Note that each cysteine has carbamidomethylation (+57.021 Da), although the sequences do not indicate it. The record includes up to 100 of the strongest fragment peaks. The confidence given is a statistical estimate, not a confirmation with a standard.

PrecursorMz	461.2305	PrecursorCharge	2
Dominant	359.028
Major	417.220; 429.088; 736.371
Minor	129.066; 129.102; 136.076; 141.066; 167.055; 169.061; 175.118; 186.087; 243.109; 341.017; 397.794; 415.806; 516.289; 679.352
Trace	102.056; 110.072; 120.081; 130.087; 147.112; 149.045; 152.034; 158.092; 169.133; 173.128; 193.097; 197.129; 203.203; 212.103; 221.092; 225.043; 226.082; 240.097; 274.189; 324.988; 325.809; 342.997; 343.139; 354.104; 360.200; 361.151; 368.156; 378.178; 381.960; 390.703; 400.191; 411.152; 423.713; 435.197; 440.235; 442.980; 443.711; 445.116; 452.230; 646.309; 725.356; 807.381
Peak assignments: y1 +R 175.12 | y3 +GQ 360.20 | y4 +G 417.22 | y5 +V 516.29 | y6 +Y 679.35 | y7 +G 736.37 | b2 +GQ 186.09 | b3 +G 243.11 | y4-NH3 400.19 | b2-NH3 169.06 | b3-NH3 226.08 | a2 158.09 | immonium Y 136.08
Top candidate: GQGYVGGQR
Probability correct: 0.99
Modified residues: none | Chemical formula: C38H60N14O13 | Theoretical neutral mass: 920.4464 Da | Precursor error: +0.0 ppm | Share of listed intensity explained: 39% | Bonds covered: 6 of 8 | Protein match: Heterogeneous nuclear ribonucleoprotein U-like protein 2 (HNRNPUL2, Q1KMD3) | Residues: 657-665 | Taxon: Homo sapiens | Precursor neutral mass: 920.446 Da

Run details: Organism(s): Homo sapiens. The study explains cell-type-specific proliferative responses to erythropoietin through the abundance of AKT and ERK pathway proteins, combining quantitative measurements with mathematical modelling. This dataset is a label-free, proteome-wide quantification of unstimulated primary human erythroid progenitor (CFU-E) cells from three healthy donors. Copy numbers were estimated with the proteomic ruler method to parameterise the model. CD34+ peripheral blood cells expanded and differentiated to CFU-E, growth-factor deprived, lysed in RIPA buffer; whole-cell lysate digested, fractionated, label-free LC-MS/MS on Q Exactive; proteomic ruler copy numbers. Experimental condition: strain: primary erythroid progenitor (CFU-E) cells; material: whole cell lysate; clinical group: healthy donor; treatment: unstimulated, growth factor deprived; method: label-free LC-MS/MS, Q Exactive. Proteins were digested with trypsin. Which fragmentation method? HCD.